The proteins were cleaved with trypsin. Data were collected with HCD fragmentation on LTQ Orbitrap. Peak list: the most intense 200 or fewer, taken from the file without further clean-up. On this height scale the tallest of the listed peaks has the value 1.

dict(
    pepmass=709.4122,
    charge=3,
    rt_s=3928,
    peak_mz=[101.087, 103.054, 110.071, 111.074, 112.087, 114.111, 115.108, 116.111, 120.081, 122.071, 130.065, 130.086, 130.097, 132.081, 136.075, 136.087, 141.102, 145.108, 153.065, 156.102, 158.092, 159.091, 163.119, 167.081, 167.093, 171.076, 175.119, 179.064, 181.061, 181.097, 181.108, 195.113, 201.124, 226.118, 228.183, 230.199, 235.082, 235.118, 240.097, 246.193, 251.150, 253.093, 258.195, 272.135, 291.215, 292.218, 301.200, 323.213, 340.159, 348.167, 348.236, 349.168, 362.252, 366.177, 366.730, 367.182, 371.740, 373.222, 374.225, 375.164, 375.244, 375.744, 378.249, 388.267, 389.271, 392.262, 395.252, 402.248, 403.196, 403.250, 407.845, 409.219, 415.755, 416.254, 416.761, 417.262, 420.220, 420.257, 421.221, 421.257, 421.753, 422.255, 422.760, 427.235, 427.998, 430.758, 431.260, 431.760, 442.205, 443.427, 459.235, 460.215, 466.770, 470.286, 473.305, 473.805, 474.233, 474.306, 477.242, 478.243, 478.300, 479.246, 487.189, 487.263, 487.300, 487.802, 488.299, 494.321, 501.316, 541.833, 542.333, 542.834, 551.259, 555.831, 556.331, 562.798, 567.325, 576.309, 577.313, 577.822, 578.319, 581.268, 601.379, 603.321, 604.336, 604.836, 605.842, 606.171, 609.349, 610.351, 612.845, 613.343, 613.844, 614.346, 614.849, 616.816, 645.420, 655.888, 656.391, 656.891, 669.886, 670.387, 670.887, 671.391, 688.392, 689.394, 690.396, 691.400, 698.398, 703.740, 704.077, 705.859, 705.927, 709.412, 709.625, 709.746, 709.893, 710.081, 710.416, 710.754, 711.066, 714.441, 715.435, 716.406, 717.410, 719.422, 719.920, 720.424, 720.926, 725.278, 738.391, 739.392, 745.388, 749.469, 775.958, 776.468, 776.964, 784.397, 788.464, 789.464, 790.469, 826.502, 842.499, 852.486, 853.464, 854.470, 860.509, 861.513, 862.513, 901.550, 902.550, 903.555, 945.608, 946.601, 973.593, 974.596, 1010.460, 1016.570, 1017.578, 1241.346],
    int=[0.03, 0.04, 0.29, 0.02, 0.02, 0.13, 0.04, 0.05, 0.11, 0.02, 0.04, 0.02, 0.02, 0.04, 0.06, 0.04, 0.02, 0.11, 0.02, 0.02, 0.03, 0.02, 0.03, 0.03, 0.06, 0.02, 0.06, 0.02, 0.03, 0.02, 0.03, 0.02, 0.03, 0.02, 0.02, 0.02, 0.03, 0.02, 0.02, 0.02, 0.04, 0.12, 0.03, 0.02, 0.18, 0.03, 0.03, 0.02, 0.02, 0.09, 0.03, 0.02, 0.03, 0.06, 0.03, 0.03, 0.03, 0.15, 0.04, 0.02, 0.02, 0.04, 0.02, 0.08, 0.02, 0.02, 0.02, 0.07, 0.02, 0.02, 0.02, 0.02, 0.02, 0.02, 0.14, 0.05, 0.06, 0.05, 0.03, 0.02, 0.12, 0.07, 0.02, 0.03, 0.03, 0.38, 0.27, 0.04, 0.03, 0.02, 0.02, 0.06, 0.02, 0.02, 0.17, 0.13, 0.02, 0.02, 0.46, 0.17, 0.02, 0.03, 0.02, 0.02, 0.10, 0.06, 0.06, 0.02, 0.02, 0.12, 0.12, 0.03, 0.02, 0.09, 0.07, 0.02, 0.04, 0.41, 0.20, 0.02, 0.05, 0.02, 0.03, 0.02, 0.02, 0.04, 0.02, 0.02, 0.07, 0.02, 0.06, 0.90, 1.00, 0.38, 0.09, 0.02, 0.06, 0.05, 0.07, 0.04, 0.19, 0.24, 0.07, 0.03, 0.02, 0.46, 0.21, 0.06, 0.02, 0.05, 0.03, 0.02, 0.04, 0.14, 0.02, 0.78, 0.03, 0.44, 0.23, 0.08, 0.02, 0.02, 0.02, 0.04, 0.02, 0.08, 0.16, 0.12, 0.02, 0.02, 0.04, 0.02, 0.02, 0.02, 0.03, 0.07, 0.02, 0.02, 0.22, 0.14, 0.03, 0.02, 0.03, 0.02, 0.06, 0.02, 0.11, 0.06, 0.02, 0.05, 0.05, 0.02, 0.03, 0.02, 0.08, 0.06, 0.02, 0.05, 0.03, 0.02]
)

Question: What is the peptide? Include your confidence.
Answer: [iTRAQ4plex]-LDK[iTRAQ4plex]SQIHDIVLVGGSTR, probability 99%

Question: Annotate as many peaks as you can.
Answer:
175.119,y1+ +R
420.220,y4+ +GST
477.242,y5+ +G
576.309,y6+ +V
689.394,y7+ +L
788.464,y8+ +V
901.550,y9+ +I
1016.570,y10+ +D
258.195,b1+ +[iTRAQ4plex]-L
373.222,b2+ +D
645.420,b3+ +K[iTRAQ4plex]
323.213,b3++
366.730,b4++ +S
860.509,b5+ +Q
430.758,b5++
973.593,b6+ +I
487.300,b6++
555.831,b7++ +H
613.343,b8++ +D
669.886,b9++ +I
719.422,b10++ +V
775.958,b11++ +L
158.092,y1-NH3+
403.196,y4-NH3+
459.235,y5-H2O+
460.215,y5-NH3+
714.441,b4-H2O+
842.499,b5-H2O+
421.753,b5-H2O++
478.300,b6-H2O++
604.336,b8-H2O++
604.836,b8-NH3++
230.199,a1+
703.740,precursor-NH3+++
709.412,precursor+++
251.150,IH internal
253.093,HD internal
366.177,IHD internal
470.286,K[iTRAQ4plex]SQ-H2O internal
488.299,K[iTRAQ4plex]SQ internal
601.379,K[iTRAQ4plex]SQI internal
603.321,DK[iTRAQ4plex]SQ internal
110.071,imm(H)
112.087,imm(R-NH3)
145.108,cleaved tag
114.111,reporter
115.108,reporter
116.111,reporter
111.074,imm(H) isotope
367.182,IHD internal isotope
374.225,b2+ isotope
421.221,y4+ isotope
422.255,b5-H2O++ isotope
422.760,b5-H2O++ 2nd isotope
431.260,b5++ isotope
431.760,b5++ 2nd isotope
478.243,y5+ isotope
479.246,y5+ 2nd isotope
487.802,b6++ isotope
556.331,b7++ isotope
577.313,y6+ isotope
578.319,y6+ 2nd isotope
613.844,b8++ isotope
614.346,b8++ 2nd isotope
614.849,b8++ 3rd isotope
670.387,b9++ isotope
670.887,b9++ 2nd isotope
671.391,b9++ 3rd isotope
690.396,y7+ isotope
691.400,y7+ 2nd isotope
704.077,precursor-NH3+++ isotope
789.464,y8+ isotope
790.469,y8+ 2nd isotope
861.513,b5+ isotope
862.513,b5+ 2nd isotope
902.550,y9+ isotope
903.555,y9+ 2nd isotope
974.596,b6+ isotope
1017.578,y10+ isotope

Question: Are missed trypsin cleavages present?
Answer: The sequence shows 1: after K3.

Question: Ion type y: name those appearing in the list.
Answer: y1, y4, y5, y6, y7, y8, y9 and y10.